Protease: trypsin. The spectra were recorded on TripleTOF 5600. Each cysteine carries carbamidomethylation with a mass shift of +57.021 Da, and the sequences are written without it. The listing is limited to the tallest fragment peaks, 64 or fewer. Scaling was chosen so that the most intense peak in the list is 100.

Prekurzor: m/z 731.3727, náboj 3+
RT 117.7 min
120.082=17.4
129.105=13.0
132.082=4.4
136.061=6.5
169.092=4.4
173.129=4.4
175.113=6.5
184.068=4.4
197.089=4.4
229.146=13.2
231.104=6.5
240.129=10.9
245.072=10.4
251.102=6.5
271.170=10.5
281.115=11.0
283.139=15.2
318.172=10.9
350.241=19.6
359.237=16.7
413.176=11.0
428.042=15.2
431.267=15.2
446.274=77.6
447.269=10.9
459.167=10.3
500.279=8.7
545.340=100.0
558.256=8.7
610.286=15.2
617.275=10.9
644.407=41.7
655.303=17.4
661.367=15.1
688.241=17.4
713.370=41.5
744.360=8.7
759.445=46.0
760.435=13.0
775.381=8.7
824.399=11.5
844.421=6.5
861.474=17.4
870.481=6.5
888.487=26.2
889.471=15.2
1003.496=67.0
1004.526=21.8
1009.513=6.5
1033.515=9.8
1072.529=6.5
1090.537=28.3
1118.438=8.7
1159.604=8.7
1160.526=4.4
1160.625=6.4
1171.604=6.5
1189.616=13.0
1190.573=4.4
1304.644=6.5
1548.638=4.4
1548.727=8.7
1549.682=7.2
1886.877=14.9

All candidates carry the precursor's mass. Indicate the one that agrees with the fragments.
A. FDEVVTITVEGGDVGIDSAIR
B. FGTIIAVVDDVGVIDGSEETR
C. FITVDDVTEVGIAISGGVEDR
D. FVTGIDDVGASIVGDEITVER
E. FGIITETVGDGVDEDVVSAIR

E: FGIITETVGDGVDEDVVSAIR.

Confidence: 99%
Ions assigned: 359.237 is y3, 446.274 is y4, 545.340 is y5, 644.407 is y6, 759.445 is y7, 888.487 is y8, 1003.496 is y9, 1159.604 is y11, 431.267 is b4, 661.367 is b6, 861.474 is b8, 1033.515 is b10, 1090.537 is b11, 1189.616 is b12, 1304.644 is b13, 1548.727 is b15, 870.481 is y8-H2O, 1072.529 is b11-H2O, 1171.604 is b12-H2O, 1886.877 is b19-H2O, 120.082 is immonium F